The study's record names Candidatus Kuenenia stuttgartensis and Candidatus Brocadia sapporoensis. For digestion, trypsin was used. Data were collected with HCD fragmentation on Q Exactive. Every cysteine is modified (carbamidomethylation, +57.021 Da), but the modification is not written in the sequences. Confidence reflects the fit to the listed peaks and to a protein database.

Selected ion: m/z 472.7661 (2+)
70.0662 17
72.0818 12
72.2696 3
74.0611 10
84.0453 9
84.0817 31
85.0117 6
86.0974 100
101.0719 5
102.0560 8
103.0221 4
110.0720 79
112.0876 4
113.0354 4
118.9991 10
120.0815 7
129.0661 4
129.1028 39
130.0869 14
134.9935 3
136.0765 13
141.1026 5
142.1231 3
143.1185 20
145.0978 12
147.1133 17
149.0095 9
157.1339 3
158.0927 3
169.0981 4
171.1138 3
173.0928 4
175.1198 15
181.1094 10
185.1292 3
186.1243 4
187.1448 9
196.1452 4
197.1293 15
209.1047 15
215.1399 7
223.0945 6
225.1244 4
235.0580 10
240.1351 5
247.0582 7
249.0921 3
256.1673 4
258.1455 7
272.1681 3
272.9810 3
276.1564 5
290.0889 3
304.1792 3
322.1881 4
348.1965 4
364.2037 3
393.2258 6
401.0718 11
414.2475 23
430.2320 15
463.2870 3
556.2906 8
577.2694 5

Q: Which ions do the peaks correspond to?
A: {"y(1)": 147.1133, "y(2)": 276.1564, "b(2)": 209.1047, "b(3)": 322.1881, "b(4)": 393.2258, "b(5)": 556.2906, "y(1)-H2O": 129.1028, "y(1)-NH3": 130.0869, "y(2)-H2O": 258.1455, "b(3)-H2O": 304.1792, "a(2)": 181.1094, "internal AI-CO": 157.1339, "internal AI": 185.1292, "internal AIA": 256.1673, "E-H2O immonium": 84.0453, "K-NH3 immonium": 84.0817, "L/I immonium": 86.0974, "E immonium": 102.0560, "H immonium": 110.0720, "Y immonium": 136.0765}

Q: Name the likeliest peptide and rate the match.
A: HAIAYIEK
Confidence in the match: very high
Not ruled out: none found

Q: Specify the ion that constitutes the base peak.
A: m/z 86.0974, ion L/I immonium, the immonium ion of leucine or isoleucine.